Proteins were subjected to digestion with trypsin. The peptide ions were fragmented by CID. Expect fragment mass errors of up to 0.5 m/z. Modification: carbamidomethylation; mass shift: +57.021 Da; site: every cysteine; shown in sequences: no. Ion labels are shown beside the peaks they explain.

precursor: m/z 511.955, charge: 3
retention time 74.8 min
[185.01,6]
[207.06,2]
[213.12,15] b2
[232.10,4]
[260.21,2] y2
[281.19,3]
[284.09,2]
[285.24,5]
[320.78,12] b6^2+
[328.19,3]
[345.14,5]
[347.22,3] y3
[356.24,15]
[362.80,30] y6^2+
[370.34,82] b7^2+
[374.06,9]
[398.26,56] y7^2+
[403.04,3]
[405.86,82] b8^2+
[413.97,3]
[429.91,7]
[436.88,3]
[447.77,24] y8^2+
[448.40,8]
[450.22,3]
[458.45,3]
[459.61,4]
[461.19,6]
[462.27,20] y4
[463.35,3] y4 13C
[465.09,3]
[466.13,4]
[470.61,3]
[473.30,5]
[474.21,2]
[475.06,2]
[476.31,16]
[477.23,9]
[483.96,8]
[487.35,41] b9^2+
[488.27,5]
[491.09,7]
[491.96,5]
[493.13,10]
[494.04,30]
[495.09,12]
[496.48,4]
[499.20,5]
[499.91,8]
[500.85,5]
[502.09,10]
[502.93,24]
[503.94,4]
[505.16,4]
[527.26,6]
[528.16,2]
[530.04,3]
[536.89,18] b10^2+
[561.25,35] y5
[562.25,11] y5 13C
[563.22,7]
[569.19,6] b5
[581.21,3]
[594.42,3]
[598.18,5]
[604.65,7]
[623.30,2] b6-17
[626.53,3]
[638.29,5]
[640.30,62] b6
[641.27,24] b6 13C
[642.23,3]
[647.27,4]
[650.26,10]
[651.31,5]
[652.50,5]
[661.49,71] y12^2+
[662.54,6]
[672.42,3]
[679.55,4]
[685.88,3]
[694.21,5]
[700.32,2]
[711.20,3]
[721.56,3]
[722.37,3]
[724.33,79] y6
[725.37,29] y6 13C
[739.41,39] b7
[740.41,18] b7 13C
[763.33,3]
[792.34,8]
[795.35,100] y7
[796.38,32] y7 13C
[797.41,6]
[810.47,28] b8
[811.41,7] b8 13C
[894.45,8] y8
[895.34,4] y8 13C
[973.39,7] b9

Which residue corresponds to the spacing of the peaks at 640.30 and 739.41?
The difference is 99.11, which corresponds to valine (V), residue mass 99.07.

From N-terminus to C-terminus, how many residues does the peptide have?
It has 14 residues.

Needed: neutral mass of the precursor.
Neutral mass = 3 × (m/z − 1.00728) = 1532.843 Da.

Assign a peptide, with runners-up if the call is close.
IVIDQAVAYVDSLK 99%

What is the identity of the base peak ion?
The m/z 795.35 peak is y7, meaning the last 7 residues (AYVDSLK), charge 1+.

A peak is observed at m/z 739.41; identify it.
The ion at m/z 739.41 is b7, corresponding to the first 7 residues (IVIDQAV), charge 1+.